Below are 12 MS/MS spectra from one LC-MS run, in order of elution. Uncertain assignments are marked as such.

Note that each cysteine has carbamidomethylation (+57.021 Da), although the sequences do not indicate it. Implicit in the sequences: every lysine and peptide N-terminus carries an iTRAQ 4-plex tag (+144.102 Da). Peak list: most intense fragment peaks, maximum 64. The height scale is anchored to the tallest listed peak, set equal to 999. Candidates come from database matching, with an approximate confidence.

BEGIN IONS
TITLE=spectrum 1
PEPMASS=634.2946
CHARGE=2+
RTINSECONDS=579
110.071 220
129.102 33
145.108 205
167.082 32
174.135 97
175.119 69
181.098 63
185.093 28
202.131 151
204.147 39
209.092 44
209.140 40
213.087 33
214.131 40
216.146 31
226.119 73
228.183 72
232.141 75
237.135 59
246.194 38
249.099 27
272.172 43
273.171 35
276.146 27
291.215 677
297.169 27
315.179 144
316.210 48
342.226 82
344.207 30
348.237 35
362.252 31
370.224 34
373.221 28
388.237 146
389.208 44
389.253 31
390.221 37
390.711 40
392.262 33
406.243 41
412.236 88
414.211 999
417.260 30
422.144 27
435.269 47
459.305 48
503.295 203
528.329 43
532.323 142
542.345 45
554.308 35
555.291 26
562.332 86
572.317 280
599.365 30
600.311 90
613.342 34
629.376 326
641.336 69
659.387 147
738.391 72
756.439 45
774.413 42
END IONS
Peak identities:
cleaved tag: 145.11
PS-H2O internal: 167.08
a1: 174.14
PS internal: 185.09
b1: 202.13
PD internal: 213.09
y1: 291.22
y2-H2O: 388.24
y2: 406.24
b3: 414.21
y3: 503.30
y4-H3PO4: 572.32
Interpretation: GPDPSS(+79.97)PDK - 0.95
PTMs: phosphorylation on S6
Precursor mass error: +0.8 ppm
Explained intensity: 48%
Protein match: Trinucleotide repeat-containing gene 18 protein (TNRC18, O15417)

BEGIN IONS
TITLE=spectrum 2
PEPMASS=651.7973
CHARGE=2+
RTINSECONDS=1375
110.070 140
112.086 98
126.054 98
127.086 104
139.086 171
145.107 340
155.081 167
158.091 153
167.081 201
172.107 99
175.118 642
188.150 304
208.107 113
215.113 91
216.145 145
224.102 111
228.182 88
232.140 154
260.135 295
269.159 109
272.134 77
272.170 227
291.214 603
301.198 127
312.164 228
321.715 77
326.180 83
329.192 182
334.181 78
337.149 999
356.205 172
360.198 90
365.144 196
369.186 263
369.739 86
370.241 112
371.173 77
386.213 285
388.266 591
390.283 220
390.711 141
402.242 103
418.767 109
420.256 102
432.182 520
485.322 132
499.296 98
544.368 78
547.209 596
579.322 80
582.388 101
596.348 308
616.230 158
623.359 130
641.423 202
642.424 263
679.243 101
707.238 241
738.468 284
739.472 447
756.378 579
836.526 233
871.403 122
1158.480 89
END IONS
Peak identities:
Imm-R-NH3: 112.09
cleaved tag: 145.11
y1-NH3: 158.09
y1: 175.12
y2-NH3: 215.11
b1: 232.14
Interpretation: SM(+15.99)PSLDLS(+79.97)GR - 0.25; else SM(+15.99)PS(+79.97)LDLSGR - 0.20; else S(+79.97)M(+15.99)PSLDLSGR - 0.15; else none of these - 0.40
Too few site-determining ions to place the modification firmly.

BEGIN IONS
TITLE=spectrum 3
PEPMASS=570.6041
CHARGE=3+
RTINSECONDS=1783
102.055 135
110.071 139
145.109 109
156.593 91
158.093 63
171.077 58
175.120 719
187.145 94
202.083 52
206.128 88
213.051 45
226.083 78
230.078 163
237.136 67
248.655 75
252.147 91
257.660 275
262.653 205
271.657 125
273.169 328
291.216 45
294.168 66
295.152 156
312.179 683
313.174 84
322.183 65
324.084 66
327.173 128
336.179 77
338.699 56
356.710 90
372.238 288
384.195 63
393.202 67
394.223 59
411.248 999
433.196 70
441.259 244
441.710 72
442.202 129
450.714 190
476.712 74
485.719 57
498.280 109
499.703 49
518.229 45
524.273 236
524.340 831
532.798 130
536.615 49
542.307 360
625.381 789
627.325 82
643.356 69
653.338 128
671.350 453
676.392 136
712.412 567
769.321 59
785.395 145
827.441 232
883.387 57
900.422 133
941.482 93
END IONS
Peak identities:
Imm-E: 102.06
Imm-H: 110.07
cleaved tag: 145.11
y2++: 156.59
y1-NH3: 158.09
y1: 175.12
ND-CO internal: 202.08
y3++: 206.13
ND internal: 230.08
VH internal: 237.14
b1: 273.17
y2-H2O: 294.17
y2-NH3: 295.15
y2: 312.18
y6++: 356.71
b2: 372.24
y3-NH3: 394.22
y3: 411.25
b3-H3PO4: 441.26
b4-H3PO4: 542.31
y5: 625.38
b5-H3PO4: 671.35
y6: 712.41
b5: 769.32
b6-H3PO4: 785.40
y7: 827.44
b7-H3PO4: 900.42
y8: 941.48
Interpretation: QVS(+79.97)TENDSTLVHR - 0.70; else QVST(+79.97)ENDSTLVHR - 0.25
Too few site-determining ions to place the modification firmly.
Protein match: E3 ubiquitin-protein ligase MYCBP2 (MYCBP2, O75592)

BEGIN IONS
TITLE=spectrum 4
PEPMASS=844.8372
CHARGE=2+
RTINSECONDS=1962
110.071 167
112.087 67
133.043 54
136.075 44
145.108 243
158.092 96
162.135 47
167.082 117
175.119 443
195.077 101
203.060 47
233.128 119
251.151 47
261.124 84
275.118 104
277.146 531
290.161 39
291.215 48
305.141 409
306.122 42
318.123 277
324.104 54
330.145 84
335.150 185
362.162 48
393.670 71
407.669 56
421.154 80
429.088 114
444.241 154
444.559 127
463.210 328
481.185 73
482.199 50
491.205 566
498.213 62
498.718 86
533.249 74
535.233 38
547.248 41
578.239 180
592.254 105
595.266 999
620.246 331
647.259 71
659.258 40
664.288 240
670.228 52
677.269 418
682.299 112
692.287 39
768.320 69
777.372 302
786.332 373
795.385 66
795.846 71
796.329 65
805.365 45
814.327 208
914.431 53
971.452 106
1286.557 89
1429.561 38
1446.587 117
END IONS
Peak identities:
Imm-H: 110.07
Imm-R-NH3: 112.09
Imm-C(cam): 133.04
Imm-Y: 136.08
cleaved tag: 145.11
y1-NH3: 158.09
y1: 175.12
PY-CO internal: 233.13
HL internal: 251.15
PY internal: 261.12
a1: 277.15
b1: 305.14
y2-NH3: 318.12
YC internal: 324.10
y2: 335.15
b2: 362.16
b6++: 407.67
PYC internal: 421.15
a3: 463.21
y3-NH3: 481.19
b3: 491.21
y3: 498.21
b8-H3PO4++: 498.72
b9-H3PO4++: 547.25
y4-NH3: 578.24
a4: 592.25
y4: 595.27
b4: 620.25
b5-H2O: 659.26
y5-H3PO4: 664.29
b5: 677.27
y6-H3PO4: 777.37
a6: 786.33
precursor-H3PO4++: 795.85
b6: 814.33
y7-H3PO4: 914.43
y8-H3PO4: 971.45
y11-H3PO4: 1286.56
Interpretation: CGEEGHLS(+79.97)PYCR - 0.99
PTMs: phosphorylation on S8
Precursor mass error: -0.4 ppm
Explained intensity: 80%
Protein match: Zinc finger CCHC domain-containing protein 3 (ZCCHC3, Q9NUD5)

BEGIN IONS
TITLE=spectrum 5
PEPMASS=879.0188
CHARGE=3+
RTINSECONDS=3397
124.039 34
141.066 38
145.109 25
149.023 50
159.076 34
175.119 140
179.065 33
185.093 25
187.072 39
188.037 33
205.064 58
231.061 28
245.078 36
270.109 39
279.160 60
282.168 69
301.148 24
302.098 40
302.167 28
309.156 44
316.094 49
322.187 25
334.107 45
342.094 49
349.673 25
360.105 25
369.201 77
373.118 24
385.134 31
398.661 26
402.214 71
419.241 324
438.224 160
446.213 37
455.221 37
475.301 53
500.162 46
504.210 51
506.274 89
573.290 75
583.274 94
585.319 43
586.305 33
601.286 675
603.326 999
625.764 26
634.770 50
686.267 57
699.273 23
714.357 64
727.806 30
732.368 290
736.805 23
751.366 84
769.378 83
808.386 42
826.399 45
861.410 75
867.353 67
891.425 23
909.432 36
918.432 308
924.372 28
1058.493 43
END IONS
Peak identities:
GT-H2O internal: 141.07
cleaved tag: 145.11
GT internal: 159.08
y1: 175.12
PS internal: 185.09
EG internal: 187.07
GM(+15.99) internal: 205.06
DD internal: 231.06
ED internal: 245.08
b1: 282.17
b4-H3PO4++: 301.15
DEG internal: 302.10
y5++: 302.17
EGM(+15.99)-H2O internal: 316.09
y2: 322.19
EGM(+15.99) internal: 334.11
EDD-H2O internal: 342.09
b5-H3PO4++: 349.67
EDD internal: 360.11
b2: 369.20
b5++: 398.66
y3-NH3: 402.21
y3: 419.24
b3-H3PO4: 438.22
b8-H2O++: 504.21
y4: 506.27
y5-H2O: 585.32
y5-NH3: 586.31
b4-H3PO4: 601.29
y5: 603.33
y6-H2O: 714.36
y6: 732.37
b13-H3PO4++: 736.81
b6-H3PO4: 769.38
b7-H3PO4: 826.40
y7: 861.41
b6: 867.35
y8: 918.43
b7: 924.37
y10-CH4SO: 1058.49
Interpretation: HSS(+79.97)YPAGTEDDEGM(+15.99)GEEPSPFR - 0.90; else HS(+79.97)SYPAGTEDDEGM(+15.99)GEEPSPFR - 0.10
Too few site-determining ions to place the modification firmly.
PTMs: phosphorylation on S3 and oxidation on M14
Precursor mass error: +0.2 ppm
Explained intensity: 81%
Protein match: Bcl2-associated agonist of cell death (BAD, Q92934)

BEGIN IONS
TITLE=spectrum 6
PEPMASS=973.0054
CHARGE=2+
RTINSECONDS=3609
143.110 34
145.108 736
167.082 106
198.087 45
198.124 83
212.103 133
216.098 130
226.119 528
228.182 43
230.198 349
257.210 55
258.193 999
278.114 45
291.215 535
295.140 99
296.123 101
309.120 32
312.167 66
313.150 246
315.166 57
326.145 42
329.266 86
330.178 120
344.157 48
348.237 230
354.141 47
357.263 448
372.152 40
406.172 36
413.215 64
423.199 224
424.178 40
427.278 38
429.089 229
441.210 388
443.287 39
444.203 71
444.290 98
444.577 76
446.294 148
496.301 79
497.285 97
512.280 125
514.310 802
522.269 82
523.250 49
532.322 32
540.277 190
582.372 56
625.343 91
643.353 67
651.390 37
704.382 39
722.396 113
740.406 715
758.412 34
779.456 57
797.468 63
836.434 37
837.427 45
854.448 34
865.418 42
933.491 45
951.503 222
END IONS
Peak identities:
cleaved tag: 145.11
QS-H2O internal: 198.09
PQ-CO internal: 198.12
PN internal: 212.10
QS internal: 216.10
PQ internal: 226.12
a1: 230.20
b1: 258.19
y1: 291.22
PQS-H2O internal: 295.14
PQS internal: 313.15
SQV internal: 315.17
QSQ-H2O internal: 326.15
a2: 329.27
QSQ internal: 344.16
y2: 348.24
b2: 357.26
y3-H2O: 427.28
PQSQ internal: 441.21
y4-H3PO4: 514.31
PQSQV internal: 540.28
b4: 582.37
y5-H3PO4: 643.35
b5-H2O: 651.39
y6-H3PO4: 740.41
b6-H2O: 779.46
b6: 797.47
y7-H3PO4: 854.45
y8-H3PO4: 951.50
Interpretation: IVPQSQVPNPES(+79.97)PGK - 0.99
PTMs: phosphorylation on S12
Precursor mass error: +0.1 ppm
Explained intensity: 74%
Protein match: YEATS domain-containing protein 2 (YEATS2, Q9ULM3)

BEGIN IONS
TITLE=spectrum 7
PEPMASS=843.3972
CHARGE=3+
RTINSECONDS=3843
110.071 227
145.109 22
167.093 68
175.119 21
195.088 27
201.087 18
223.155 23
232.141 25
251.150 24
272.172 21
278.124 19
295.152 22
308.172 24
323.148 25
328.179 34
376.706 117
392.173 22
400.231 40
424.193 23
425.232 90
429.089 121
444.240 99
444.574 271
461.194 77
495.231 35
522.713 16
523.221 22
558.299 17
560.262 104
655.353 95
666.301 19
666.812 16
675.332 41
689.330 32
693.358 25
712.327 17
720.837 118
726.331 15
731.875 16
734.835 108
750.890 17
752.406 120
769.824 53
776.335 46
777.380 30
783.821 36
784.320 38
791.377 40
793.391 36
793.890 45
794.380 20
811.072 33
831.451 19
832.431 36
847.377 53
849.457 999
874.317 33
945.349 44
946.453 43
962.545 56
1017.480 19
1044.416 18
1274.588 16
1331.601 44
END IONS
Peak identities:
Imm-H: 110.07
cleaved tag: 145.11
GH-CO internal: 167.09
y1: 175.12
GH internal: 195.09
AE internal: 201.09
HL-CO internal: 223.16
b1: 232.14
HL internal: 251.15
GHL internal: 308.17
QGH internal: 323.15
y7++: 328.18
y8++: 376.71
b2: 392.17
y4: 400.23
y9++: 425.23
b3-H3PO4: 461.19
y6: 558.30
b4-H3PO4: 560.26
y7: 655.35
b13-H3PO4++: 734.84
y8: 752.41
b6-H3PO4: 776.34
b13++: 783.82
b13++ isotope: 784.32
b14-H3PO4++: 791.38
y9-H2O: 831.45
y9-NH3: 832.43
b7-H3PO4: 847.38
y9: 849.46
b6: 874.32
b7: 945.35
y10: 962.55
b9-H3PO4: 1017.48
b8: 1044.42
b11-H3PO4: 1274.59
b12-H3PO4: 1331.60
Interpretation: SCS(+79.97)VTDAVAEQGHLPPPSAPAGR - 0.80; else S(+79.97)CSVTDAVAEQGHLPPPSAPAGR - 0.10; else SCSVT(+79.97)DAVAEQGHLPPPSAPAGR - 0.10
Too few site-determining ions to place the modification firmly.
Protein match: E3 ubiquitin-protein ligase NEDD4-like (NEDD4L, Q96PU5)

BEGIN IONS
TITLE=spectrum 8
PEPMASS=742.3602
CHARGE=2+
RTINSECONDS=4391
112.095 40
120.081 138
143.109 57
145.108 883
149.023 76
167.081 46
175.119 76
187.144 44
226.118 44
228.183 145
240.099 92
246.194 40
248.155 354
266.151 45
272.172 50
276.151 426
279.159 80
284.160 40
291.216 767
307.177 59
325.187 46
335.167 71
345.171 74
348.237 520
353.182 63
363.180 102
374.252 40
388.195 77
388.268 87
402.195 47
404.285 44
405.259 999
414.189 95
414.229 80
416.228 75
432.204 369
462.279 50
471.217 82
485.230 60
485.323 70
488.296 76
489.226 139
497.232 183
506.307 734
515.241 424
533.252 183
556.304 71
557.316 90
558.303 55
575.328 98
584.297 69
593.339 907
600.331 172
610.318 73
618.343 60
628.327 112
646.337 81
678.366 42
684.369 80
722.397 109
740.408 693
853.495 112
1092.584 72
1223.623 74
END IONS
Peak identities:
Imm-F: 120.08
cleaved tag: 145.11
a1: 248.16
b1: 276.15
y1: 291.22
b2-H2O: 345.17
y2: 348.24
b2: 363.18
y3: 405.26
b3-H3PO4: 432.20
y4-H2O: 488.30
y4: 506.31
b4-H3PO4: 533.25
y5-H2O: 575.33
y5: 593.34
b5-H3PO4: 646.34
y6-H2O: 722.40
y6: 740.41
y7: 853.50
Interpretation: MSS(+79.97)TIFSTGGK - 0.75; else MSST(+79.97)IFSTGGK - 0.20
Too few site-determining ions to place the modification firmly.
Protein match: Serine/threonine-protein kinase PAK 2 (PAK2, Q13177)

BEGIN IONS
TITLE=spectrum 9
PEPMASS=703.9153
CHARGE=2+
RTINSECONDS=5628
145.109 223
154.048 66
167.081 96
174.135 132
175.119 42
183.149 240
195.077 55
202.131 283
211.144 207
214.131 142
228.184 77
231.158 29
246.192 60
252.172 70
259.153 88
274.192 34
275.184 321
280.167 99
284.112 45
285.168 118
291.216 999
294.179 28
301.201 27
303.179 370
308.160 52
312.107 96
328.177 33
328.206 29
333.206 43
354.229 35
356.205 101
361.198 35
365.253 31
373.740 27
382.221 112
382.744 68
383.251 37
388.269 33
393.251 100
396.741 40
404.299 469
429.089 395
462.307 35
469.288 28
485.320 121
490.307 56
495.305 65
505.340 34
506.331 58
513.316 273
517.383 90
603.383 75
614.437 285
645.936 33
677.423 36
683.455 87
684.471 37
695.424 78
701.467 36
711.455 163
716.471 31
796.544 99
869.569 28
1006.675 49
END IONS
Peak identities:
cleaved tag: 145.11
a1: 174.14
PL-CO internal: 183.15
b1: 202.13
PL internal: 211.14
y1-NH3: 274.19
a2: 275.18
b2-H2O: 285.17
y1: 291.22
b2: 303.18
b3-H2O: 382.22
y2: 404.30
a4: 485.32
b4-H2O: 495.31
b4: 513.32
y3: 517.38
y4: 614.44
y5-H3PO4: 683.46
y6-H3PO4: 796.54
y8-H3PO4: 1006.68
Interpretation: GTPLIS(+79.97)PLIK - 0.99
PTMs: phosphorylation on S6
Precursor mass error: -2.1 ppm
Explained intensity: 62%
Protein match: Fatty acid synthase (FASN, P49327)

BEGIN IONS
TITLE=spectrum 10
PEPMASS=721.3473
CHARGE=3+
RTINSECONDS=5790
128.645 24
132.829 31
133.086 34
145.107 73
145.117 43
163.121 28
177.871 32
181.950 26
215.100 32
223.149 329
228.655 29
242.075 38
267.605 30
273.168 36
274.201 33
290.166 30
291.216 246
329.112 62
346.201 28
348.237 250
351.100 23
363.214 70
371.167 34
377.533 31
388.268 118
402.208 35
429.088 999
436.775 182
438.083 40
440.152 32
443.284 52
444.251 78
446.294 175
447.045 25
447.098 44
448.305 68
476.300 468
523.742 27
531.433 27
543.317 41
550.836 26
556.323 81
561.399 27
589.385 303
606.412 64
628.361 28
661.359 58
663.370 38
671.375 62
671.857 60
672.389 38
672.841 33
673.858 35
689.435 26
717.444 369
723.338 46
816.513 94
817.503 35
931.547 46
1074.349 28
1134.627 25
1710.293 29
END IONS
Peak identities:
cleaved tag: 145.11
VD internal: 215.10
y3++: 223.15
y1: 291.22
y2: 348.24
b2: 363.21
a3: 448.31
b3: 476.30
y4-H2O: 556.32
b4: 589.39
y5: 661.36
b5: 717.44
b6: 816.51
b6 isotope: 817.50
b7: 931.55
Interpretation: FALLQVDSGS(+79.97)GSDSEPGK - 0.45; else FALLQVDSGSGS(+79.97)DSEPGK - 0.30; else FALLQVDS(+79.97)GSGSDSEPGK - 0.25
Too few site-determining ions to place the modification firmly.
Protein match: G kinase-anchoring protein 1 (GKAP1, Q5VSY0)

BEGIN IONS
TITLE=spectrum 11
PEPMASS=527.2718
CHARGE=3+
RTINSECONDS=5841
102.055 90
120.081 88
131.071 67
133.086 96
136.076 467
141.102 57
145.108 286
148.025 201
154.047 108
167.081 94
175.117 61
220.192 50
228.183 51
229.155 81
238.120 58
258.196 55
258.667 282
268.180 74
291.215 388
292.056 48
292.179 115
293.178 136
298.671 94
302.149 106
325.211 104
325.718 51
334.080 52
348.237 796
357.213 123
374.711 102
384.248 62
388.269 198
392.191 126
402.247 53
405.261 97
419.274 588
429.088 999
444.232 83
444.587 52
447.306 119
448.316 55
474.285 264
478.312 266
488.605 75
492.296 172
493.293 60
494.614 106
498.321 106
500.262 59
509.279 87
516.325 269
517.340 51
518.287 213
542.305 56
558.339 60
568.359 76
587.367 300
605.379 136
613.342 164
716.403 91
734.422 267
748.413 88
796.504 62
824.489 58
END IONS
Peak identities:
Imm-E: 102.06
Imm-F: 120.08
Imm-Y: 136.08
cleaved tag: 145.11
y4++: 258.67
y1: 291.22
b1: 292.18
y5-H3PO4++: 293.18
y2: 348.24
y6-H3PO4++: 374.71
y3-NH3: 402.25
b2: 405.26
y3: 419.27
b3-H2O: 474.29
b3: 492.30
b3 isotope: 493.29
precursor-H3PO4+++: 494.61
y4-H2O: 498.32
y4: 516.33
b4-H2O: 587.37
b4: 605.38
b5: 734.42
y6-H3PO4: 748.41
Interpretation: FLSLEYS(+79.97)PAGK - 0.99
PTMs: phosphorylation on S7
Precursor mass error: -0.2 ppm
Explained intensity: 53%
Protein match: Rho GTPase-activating protein 39 (ARHGAP39, Q9C0H5)

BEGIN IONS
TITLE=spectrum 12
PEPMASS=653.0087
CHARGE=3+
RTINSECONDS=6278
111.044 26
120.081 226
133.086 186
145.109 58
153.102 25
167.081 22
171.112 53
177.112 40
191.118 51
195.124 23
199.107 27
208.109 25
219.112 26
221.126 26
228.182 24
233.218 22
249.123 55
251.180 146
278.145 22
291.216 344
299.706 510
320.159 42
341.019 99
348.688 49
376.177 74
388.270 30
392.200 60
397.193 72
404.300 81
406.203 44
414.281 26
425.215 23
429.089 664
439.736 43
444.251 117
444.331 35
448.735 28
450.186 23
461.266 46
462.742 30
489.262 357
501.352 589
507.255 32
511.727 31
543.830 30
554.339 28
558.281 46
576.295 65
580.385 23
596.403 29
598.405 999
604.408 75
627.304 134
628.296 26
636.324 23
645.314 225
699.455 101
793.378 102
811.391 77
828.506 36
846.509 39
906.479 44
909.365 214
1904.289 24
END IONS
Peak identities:
Imm-F: 120.08
cleaved tag: 145.11
TP-CO internal: 171.11
AF-CO internal: 191.12
TP internal: 199.11
AF internal: 219.11
FT-CO internal: 221.13
FT internal: 249.12
y3++: 251.18
y1: 291.22
y4++: 299.71
AFT internal: 320.16
b2: 376.18
y2: 404.30
a3: 461.27
b3: 489.26
y3: 501.35
b4-H2O: 558.28
b4: 576.30
y4: 598.41
b5-H3PO4: 645.31
y5: 699.46
y6-H2O: 828.51
b7-H2O: 909.37
Interpretation: CALSS(+79.97)PSLAFTPPIK - 0.98
PTMs: phosphorylation on S5
Precursor mass error: +0.4 ppm
Explained intensity: 64%
Protein match: Nucleoporin NUP35 (NUP35, Q8NFH5)

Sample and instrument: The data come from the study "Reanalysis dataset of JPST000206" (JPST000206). The analysed material came from Homo sapiens. Digestion was done with trypsin. The mass spectrometer used for acquisition was LTQ Orbitrap Velos.